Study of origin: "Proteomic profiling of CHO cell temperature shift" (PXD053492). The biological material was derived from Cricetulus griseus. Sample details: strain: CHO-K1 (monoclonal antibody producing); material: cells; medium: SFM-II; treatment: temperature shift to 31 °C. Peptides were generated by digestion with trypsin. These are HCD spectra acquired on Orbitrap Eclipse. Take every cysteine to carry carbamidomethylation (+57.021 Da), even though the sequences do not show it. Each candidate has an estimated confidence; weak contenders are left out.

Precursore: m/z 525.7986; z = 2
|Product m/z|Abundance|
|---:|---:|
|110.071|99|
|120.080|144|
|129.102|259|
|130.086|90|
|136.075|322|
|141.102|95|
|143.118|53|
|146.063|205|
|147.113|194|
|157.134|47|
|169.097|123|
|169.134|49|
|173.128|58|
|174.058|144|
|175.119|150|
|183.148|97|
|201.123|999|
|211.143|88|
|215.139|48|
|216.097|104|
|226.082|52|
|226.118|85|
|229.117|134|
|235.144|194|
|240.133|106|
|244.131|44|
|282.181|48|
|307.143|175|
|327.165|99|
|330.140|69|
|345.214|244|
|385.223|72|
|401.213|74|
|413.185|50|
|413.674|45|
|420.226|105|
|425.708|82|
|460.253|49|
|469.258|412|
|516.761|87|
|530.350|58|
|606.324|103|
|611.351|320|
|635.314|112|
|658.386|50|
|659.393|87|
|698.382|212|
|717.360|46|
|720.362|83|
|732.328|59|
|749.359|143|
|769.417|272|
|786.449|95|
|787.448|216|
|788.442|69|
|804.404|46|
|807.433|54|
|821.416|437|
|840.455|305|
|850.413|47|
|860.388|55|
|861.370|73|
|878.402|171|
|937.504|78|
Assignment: LPAASPIPER [confident, 99%]
Modified residues: none | Calculated mass: 1049.5869 Da | Error: -4.1 ppm | Matched intensity: 26% | Cleavages seen: 7 of 9 | Precursor neutral mass: 1049.583 Da | Residues whose order the peaks leave open: P6-I7, P8-E9
What each peak is: 175.119 [y1]; 183.148 [a2]; 211.143 [b2]; 240.133 [int PAA]; 282.181 [b3]; 327.165 [int PAAS]; 401.213 [y3]; 460.253 [y9-H2O++]; 469.258 [y9++]; 611.351 [y5]; 698.382 [y6]; 769.417 [y7]; 840.455 [y8]; 937.504 [y9]